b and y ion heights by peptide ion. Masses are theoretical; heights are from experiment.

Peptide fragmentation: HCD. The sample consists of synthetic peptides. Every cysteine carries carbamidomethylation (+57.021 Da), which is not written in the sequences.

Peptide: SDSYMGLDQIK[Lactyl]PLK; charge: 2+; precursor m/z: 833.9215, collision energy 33
<peaks>
147.113: 270 y1
203.066: 328 b2
260.197: 101 y2
290.098: 407 b3
357.250: 1000 y3
453.162: 95 b4
557.366: 458 y4
584.202: 34 b5
641.224: 19 b6
670.450: 100 y5
754.308: 36 b7
798.508: 134 y6
913.535: 392 y7
1026.619: 132 y8
1083.641: 920 y9
1110.477: 20 b10
1214.681: 513 y10
1377.745: 47 y11
</peaks>

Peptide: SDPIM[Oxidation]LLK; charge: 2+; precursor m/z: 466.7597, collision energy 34
<peaks>
147.113: 431 y1
203.066: 467 b2
260.197: 201 y2
365.730: 1000 y6 2+
373.281: 165 y3
520.316: 455 y4
633.400: 540 y5
730.453: 644 y6
</peaks>

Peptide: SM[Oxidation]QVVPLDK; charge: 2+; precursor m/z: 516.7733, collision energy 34
<peaks>
147.113: 127 y1
235.075: 252 b2
262.140: 247 y2
286.176: 13 y5 2+
363.133: 153 b3
375.224: 57 y3
462.202: 93 b4
472.277: 1000 y4
561.270: 18 b5
571.345: 232 y5
670.413: 140 y6
798.472: 175 y7
</peaks>

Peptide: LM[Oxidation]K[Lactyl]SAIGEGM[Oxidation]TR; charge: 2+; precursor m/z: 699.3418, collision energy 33
<peaks>
175.119: 158 y1
261.127: 392 b2
276.167: 63 y2
461.243: 336 b3
480.223: 229 y4
548.275: 74 b4
569.282: 18 y10 2+
609.266: 99 y5
619.312: 97 b5
642.800: 74 y11 2+
666.288: 1000 y6
732.396: 16 b6
779.372: 500 y7
850.409: 523 y8
937.441: 834 y9
1122.517: 35 b10
1137.557: 819 y10
</peaks>